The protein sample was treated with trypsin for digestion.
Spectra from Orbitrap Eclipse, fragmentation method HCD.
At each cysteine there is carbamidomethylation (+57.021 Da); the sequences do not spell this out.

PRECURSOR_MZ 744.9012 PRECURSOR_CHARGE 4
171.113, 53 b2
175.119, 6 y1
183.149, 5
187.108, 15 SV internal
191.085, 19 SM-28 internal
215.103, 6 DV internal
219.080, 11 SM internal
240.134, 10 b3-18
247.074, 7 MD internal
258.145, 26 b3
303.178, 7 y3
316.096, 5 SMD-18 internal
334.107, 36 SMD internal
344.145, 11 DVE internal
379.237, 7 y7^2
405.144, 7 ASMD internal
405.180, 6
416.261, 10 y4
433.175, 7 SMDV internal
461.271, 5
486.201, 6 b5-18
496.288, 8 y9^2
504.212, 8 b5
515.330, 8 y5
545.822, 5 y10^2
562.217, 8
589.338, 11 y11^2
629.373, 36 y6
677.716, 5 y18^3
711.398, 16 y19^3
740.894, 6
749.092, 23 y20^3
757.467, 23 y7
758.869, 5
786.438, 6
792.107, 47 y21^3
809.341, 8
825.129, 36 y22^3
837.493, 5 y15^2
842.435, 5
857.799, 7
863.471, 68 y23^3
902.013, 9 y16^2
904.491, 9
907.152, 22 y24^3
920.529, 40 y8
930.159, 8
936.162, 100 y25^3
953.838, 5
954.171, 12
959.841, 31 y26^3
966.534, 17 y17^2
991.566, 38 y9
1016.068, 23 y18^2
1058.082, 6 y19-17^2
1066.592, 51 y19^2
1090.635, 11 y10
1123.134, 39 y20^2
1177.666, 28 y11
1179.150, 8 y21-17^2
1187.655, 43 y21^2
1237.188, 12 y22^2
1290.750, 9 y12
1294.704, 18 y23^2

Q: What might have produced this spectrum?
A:
* VASMDVELTVEERNLLSVAYKNVIGAR, 99%

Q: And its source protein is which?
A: 14-3-3 protein epsilon (14-3-3epsilon, P92177), residues 30 to 56 (other genes whose proteins hold it: 1).

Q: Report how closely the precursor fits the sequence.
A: Compared with the calculated m/z (744.9010), the error amounts to +0.2 ppm.

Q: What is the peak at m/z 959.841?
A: m/z 959.841 is identified as y26^3, representing the last 26 residues (ASMDVELTVEERNLLSVAYKNVIGAR), charge 3+.

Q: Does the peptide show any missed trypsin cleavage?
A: 2, C-terminal to R13 and K21.